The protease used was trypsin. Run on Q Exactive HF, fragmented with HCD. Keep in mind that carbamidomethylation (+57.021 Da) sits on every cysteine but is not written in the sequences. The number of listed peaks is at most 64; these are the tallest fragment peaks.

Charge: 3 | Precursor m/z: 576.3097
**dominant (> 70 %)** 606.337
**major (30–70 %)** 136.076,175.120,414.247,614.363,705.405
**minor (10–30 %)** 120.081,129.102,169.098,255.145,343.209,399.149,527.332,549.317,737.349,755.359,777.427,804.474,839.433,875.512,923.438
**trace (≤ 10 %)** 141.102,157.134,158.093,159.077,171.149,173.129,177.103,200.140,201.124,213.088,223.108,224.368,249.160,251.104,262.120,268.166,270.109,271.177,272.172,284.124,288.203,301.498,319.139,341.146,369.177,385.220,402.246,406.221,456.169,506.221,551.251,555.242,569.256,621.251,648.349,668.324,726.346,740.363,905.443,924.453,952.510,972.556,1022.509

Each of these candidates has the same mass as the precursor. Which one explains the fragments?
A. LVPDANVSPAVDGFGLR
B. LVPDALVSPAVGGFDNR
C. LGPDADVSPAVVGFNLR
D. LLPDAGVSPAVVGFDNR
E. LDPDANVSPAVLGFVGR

C fits best. The number of matched b and y ions is 3 for A, 2 for B, 15 for C, 2 for D and 1 for E.

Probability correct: 0.99
Ion assignments: y5 606.337; y6 705.405; y1 175.120; y7 804.474; int. PA 169.098; y4 549.317; imm. F 120.081; b8-H2O 737.349; b10 923.438; b8 755.359; int. PDAD 399.149; y8 875.512; int. PA-CO 141.102; b3 268.166; b7 668.324; y3 402.246; y2 288.203; y9 972.556; int. PD 213.088; b6 569.256; b11 1022.509; int. PDA 284.124; b6-H2O 551.251; int. GFN 319.139; y1-NH3 158.093; y3-NH3 385.220; y2-NH3 271.177; int. GPDA 341.146; int. GPD 270.109; b10-H2O 905.443; int. FN 262.120